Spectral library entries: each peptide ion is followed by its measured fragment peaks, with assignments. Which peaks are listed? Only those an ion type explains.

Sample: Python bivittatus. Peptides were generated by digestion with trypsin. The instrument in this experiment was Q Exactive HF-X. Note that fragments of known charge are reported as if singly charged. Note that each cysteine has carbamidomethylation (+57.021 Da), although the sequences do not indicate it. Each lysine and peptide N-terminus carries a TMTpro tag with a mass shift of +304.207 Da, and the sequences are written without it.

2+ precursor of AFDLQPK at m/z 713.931
[548.373,999] "y2";
[1426.855,503] "p";
[638.347,452] "b3";
[879.490,440] "b5";
[376.251,231] "b1";
[751.431,215] "b4";
[305.214,129] "cleaved tag";
[451.320,102] "y1";
[789.515,92] "y4";
[659.404,88] "y3-NH3";
[851.495,83] "a5";
[523.320,81] "b2";
[348.256,72] "a1";
[1051.610,46] "y6";
[658.421,42] "y3-H2O";
[676.432,41] "y3";
[904.542,35] "y5";
[723.436,26] "a4";
[495.325,25] "a2";
[242.150,13] "internal LQ";
[263.103,10] "internal FD"
Assignment confidence: high, 99%

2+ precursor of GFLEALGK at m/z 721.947
[1442.886,999] "p";
[822.467,412] "b5";
[751.431,411] "b4";
[508.341,373] "y2";
[509.304,266] "b2";
[935.550,257] "b6";
[692.463,240] "y4";
[621.426,208] "y3";
[622.389,198] "b3";
[362.236,165] "b1";
[451.320,133] "y1";
[305.214,119] "cleaved tag";
[821.506,109] "y5";
[481.309,96] "a2";
[992.573,92] "b7";
[594.394,68] "a3";
[934.590,63] "y6";
[907.557,50] "a6";
[1081.658,46] "y7";
[794.473,40] "a5";
[803.495,23] "y5-H2O";
[120.081,16] "immonium F";
[532.328,14] "y7-H2O²⁺";
[334.241,13] "a1";
[314.171,11] "internal LEA"
Assignment confidence: high, 99%